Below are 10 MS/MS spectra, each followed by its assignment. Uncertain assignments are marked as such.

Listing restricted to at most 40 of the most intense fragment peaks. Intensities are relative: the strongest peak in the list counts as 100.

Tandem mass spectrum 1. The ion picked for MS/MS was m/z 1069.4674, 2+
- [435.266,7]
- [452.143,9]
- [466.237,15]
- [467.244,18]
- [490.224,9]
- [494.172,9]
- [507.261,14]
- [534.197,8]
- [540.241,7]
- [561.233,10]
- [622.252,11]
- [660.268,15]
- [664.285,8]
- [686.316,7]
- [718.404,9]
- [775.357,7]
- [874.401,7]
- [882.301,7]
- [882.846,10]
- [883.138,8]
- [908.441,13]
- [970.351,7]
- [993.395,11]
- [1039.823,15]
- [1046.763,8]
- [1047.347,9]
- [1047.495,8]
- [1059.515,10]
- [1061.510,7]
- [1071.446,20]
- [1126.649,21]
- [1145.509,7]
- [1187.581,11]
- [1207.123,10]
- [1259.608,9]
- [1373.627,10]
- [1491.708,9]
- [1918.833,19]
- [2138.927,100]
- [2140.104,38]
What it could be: no peptide assigned

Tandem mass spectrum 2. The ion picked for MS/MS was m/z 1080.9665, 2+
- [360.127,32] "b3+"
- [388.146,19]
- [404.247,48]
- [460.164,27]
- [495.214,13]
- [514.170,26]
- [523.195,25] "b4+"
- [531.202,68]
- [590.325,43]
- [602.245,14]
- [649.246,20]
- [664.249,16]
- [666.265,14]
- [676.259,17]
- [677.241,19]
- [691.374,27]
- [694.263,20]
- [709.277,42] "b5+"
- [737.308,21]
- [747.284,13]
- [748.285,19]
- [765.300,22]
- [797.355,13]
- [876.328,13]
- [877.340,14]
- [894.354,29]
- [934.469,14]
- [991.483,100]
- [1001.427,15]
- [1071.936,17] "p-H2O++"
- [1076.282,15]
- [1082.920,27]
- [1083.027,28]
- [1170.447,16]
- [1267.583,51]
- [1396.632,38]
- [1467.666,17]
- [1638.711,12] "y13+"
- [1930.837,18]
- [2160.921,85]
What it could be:
#1 C[+57.0215]AQYWPDQGC[+57.0215]WTYGNVR (35%)

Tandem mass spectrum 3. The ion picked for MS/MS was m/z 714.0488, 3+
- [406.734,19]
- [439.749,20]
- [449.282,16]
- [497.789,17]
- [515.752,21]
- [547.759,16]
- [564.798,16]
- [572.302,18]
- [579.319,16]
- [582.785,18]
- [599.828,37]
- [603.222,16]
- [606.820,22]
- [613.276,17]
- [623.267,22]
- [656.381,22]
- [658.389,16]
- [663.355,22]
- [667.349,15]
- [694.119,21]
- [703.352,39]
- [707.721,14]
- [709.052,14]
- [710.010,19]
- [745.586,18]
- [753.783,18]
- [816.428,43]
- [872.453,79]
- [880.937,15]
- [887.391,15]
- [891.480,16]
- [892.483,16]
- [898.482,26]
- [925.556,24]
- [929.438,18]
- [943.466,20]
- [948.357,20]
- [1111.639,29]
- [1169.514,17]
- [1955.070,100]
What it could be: none found

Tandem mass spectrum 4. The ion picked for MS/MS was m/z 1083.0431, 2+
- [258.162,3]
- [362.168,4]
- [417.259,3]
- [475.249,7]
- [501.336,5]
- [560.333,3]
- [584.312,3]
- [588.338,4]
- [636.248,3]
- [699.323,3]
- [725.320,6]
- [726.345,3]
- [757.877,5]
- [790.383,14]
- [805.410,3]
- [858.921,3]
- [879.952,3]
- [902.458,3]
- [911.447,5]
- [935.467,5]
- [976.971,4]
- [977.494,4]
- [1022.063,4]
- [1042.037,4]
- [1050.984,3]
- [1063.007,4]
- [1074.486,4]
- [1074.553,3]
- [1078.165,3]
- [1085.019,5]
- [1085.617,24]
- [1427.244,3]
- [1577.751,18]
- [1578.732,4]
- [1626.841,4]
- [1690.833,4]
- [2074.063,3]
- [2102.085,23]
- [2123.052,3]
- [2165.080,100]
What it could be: no confident match

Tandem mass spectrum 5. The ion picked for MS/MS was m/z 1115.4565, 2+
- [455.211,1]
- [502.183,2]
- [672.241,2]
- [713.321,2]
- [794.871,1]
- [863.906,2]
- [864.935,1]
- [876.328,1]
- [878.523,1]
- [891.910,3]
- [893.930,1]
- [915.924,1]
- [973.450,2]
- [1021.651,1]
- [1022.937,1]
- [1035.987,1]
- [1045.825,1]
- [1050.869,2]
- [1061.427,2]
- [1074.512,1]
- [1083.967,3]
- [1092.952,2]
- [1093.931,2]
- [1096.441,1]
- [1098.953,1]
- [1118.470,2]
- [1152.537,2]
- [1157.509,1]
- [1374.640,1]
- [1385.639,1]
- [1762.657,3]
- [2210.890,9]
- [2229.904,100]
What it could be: no peptide assigned

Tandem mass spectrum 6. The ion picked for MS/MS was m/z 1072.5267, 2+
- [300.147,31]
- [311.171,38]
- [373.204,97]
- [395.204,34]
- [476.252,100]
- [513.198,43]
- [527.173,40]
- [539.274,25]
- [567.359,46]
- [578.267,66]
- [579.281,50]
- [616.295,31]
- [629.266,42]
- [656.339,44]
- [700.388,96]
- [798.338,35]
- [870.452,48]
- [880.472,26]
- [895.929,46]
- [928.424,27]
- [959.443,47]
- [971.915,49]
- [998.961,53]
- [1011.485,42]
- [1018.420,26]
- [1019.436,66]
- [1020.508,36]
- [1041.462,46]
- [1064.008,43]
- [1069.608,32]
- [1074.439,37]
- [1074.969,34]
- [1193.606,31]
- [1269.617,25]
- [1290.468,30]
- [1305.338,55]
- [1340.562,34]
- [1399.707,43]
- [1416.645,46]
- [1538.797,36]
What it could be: unidentified

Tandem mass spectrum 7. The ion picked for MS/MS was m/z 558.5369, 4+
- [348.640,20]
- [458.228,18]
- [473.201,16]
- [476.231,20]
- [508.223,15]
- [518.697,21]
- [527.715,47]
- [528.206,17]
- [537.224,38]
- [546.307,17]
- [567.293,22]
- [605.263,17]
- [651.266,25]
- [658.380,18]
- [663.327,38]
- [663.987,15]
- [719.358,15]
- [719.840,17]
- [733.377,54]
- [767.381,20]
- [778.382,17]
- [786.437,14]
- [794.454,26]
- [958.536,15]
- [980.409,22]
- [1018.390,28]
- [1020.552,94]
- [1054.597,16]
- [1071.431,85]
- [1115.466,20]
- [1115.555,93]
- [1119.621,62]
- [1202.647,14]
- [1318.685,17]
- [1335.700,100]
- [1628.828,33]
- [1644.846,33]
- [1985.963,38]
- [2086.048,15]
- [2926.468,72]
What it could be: not identified

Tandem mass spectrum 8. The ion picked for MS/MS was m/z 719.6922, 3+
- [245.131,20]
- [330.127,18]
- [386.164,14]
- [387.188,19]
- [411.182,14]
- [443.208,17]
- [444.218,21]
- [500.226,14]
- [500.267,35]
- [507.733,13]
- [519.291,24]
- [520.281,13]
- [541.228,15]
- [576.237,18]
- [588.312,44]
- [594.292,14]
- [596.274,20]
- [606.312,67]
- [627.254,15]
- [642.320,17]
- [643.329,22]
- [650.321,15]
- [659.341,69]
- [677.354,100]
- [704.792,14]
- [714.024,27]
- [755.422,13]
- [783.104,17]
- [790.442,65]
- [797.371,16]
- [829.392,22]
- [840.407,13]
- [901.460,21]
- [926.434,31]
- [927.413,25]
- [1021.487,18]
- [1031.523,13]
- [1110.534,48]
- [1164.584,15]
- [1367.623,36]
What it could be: no peptide assigned

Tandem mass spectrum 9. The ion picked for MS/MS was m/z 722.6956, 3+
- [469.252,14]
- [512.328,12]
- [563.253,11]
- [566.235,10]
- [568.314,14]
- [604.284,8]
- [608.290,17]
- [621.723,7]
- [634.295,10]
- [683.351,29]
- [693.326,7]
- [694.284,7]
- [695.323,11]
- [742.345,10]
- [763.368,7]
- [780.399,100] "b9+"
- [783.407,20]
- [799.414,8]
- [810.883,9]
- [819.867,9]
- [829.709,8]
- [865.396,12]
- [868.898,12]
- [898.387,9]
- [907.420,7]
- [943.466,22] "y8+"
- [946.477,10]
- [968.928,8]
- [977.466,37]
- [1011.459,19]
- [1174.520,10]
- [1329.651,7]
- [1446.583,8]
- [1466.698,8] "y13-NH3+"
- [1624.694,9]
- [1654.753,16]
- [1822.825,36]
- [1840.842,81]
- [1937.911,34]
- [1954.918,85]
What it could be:
#1 GALGEPSAPSAREEEQPVGER (30%)

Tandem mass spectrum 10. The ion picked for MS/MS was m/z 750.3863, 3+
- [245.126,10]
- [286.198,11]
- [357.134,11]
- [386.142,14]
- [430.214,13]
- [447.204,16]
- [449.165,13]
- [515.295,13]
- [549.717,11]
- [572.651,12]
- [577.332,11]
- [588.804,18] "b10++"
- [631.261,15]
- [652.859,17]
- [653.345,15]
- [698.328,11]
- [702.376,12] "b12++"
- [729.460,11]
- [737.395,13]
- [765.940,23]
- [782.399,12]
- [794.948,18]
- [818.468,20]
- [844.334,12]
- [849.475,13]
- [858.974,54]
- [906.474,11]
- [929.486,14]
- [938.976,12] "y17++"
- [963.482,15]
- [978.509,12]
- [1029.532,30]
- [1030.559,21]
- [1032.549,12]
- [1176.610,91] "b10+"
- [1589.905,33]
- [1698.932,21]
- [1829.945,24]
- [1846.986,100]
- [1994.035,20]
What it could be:
#1 KIMSSLQEMKVQMVNGMVPV (55%)

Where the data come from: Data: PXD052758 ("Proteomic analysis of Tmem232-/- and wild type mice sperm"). Sample source (organism): Mus musculus. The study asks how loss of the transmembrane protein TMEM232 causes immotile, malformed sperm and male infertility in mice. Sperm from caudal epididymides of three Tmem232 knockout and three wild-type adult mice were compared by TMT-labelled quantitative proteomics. The digestion used trypsin. Instrument | timsTOF Pro. Note that fragments of known charge are reported as if singly charged.